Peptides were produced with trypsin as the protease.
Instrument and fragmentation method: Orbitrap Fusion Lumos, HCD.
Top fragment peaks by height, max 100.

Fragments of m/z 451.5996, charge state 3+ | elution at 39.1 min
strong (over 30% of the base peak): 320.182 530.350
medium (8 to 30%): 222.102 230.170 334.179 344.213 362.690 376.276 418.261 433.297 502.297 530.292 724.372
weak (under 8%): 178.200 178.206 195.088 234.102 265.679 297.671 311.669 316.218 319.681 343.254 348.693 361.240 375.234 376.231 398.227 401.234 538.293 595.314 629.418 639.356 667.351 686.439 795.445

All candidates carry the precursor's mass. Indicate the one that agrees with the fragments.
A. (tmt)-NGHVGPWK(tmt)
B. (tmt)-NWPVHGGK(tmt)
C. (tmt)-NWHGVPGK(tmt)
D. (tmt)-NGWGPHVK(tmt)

Answer: C, (tmt)-NWHGVPGK(tmt). The b and y ions that match come to 4 for A, 4 for B, 12 for C and 3 for D.

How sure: 0.99
Assignments:
| m/z | ion |
|---|---|
| 195.088 | internal HG |
| 230.170 | intact tag |
| 265.679 | y3^2 |
| 316.218 | a1 |
| 334.179 | b3^2 |
| 344.213 | b1 |
| 362.690 | b4^2 |
| 376.276 | y1 |
| 433.297 | y2 |
| 502.297 | a2 |
| 530.292 | b2 |
| 530.350 | y3 |
| 629.418 | y4 |
| 639.356 | a3 |
| 667.351 | b3 |
| 686.439 | y5 |
| 724.372 | b4 |